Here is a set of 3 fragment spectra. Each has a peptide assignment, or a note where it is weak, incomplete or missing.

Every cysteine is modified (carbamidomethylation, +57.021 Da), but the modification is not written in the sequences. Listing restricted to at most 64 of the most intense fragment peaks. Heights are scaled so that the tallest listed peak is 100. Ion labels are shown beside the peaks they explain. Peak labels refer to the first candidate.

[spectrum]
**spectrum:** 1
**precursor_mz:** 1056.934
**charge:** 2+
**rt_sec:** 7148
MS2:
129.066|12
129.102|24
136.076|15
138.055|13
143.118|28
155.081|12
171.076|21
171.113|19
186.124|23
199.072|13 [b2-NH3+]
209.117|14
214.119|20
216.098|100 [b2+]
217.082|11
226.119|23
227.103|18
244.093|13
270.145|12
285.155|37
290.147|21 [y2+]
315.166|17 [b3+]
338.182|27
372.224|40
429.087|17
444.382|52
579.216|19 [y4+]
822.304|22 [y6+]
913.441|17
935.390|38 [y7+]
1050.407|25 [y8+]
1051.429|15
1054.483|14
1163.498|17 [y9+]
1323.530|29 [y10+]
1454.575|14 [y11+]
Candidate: TNVDQTMCLDINECERD
Confidence: high
Modified residues: only the fixed ones; Calculated monoisotopic mass: 2111.8558 Da; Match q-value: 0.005

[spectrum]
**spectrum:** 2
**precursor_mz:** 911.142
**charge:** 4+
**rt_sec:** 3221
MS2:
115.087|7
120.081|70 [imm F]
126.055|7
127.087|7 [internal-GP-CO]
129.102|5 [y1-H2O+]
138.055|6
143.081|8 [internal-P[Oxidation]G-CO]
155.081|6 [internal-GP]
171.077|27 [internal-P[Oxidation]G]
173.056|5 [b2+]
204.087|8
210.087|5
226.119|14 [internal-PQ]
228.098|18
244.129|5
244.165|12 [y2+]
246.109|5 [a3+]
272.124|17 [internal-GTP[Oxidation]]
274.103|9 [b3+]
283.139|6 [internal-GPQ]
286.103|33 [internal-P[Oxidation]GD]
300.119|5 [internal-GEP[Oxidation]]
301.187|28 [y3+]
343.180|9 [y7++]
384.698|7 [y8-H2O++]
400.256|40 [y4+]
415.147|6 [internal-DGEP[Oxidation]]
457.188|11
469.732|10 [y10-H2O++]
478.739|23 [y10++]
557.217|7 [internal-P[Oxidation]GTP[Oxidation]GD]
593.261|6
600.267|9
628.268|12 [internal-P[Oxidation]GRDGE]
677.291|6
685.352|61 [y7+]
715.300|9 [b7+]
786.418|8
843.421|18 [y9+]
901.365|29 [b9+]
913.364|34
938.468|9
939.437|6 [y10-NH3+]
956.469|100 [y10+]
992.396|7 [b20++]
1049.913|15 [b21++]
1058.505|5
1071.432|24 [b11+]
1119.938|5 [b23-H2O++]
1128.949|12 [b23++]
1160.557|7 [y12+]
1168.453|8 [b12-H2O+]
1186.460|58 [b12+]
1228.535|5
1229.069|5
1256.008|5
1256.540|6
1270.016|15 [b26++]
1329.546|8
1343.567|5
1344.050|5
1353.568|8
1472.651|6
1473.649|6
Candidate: DGTP[Oxidation]GRDGEP[Oxidation]GDP[Oxidation]GEDGRP[Oxidation]GDTGPQGFP[Oxidation]GTP[Oxidation]GDVGPK
Confidence: medium

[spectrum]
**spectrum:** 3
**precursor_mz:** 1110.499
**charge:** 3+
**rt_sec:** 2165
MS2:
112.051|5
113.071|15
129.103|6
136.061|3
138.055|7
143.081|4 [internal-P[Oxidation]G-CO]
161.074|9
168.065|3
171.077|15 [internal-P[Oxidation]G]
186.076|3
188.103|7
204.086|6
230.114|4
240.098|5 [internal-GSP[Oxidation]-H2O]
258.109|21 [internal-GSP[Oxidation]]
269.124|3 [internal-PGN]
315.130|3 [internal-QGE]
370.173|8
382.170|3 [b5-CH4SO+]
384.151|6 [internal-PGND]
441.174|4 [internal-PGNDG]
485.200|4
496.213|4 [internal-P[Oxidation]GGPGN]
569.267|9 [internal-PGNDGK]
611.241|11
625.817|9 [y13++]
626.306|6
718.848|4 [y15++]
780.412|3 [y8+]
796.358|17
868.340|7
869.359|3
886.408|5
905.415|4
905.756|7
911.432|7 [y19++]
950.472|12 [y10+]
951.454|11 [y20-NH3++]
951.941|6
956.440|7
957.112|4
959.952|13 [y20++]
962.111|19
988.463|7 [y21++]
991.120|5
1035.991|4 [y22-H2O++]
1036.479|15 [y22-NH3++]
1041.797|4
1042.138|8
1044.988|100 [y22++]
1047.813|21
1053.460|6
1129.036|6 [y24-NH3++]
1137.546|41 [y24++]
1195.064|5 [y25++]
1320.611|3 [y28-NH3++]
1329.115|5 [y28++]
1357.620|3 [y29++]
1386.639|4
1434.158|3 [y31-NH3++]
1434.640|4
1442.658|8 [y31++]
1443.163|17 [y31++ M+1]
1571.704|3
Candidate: GM[Oxidation]PGSP[Oxidation]GGPGNDGKP[Oxidation]GPP[Oxidation]GSQGESGRP[Oxidation]GPP[Oxidation]GPSGPR
Confidence: very low
Other contenders: GMP[Oxidation]GSP[Oxidation]GGPGNDGKP[Oxidation]GPP[Oxidation]GSQGESGRP[Oxidation]GP[Oxidation]PGPSGPR (very low)
Too few site-determining ions to place the modification firmly.

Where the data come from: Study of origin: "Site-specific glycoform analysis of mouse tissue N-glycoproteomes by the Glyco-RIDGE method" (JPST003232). Sample from Mus musculus. Digestion of the proteins employed trypsin. The experiment used LTQ Orbitrap Velos as its mass spectrometer.